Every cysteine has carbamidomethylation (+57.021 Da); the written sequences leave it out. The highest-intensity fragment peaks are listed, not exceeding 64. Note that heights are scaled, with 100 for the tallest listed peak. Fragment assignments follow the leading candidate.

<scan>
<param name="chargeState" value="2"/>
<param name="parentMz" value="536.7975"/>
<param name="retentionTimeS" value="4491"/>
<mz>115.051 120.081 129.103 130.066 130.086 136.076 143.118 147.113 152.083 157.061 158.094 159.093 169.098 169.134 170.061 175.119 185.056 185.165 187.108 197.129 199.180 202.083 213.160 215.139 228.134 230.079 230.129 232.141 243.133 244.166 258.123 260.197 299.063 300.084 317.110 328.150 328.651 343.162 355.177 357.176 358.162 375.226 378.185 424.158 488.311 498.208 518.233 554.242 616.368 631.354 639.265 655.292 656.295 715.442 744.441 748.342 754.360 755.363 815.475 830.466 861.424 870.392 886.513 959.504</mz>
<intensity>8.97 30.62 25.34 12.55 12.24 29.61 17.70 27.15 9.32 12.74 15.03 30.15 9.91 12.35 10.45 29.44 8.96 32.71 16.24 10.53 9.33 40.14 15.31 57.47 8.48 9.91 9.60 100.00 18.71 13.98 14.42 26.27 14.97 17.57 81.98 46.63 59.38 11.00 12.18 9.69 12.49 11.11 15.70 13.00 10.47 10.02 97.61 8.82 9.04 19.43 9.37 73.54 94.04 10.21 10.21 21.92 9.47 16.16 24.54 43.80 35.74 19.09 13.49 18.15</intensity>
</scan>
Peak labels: 147.113 = y1 | 260.197 = y2 | 375.226 = y3 | 488.311 = y4 | 616.368 = y5 | 715.442 = y6 | 830.466 = y7 | 959.504 = y8 | 243.133 = b2 | 358.162 = b3 | 129.103 = y1-H2O | 130.086 = y1-NH3 | 215.139 = a2
Possible sequences:
1. LEDVQLDLK [0.99]
Theoretical neutral mass: 1071.5812 Da
Precursor mass error: -0.7 ppm
Intensity explained: 18%
Cleavages seen: 8 of 8
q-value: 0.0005
Source protein: Protein unzipped (A0A8R2ATJ1)
Protein positions: 194-202
Precursor neutral mass: 1071.580 Da

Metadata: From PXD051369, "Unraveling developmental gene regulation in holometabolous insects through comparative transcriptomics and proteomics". The sample was prepared from Bombyx mori. Sample details: material: whole animal; time: egg, freshly laid (white); stage: egg. The digest was prepared with trypsin. Fragmentation by HCD; spectra measured on Orbitrap Exploris 480.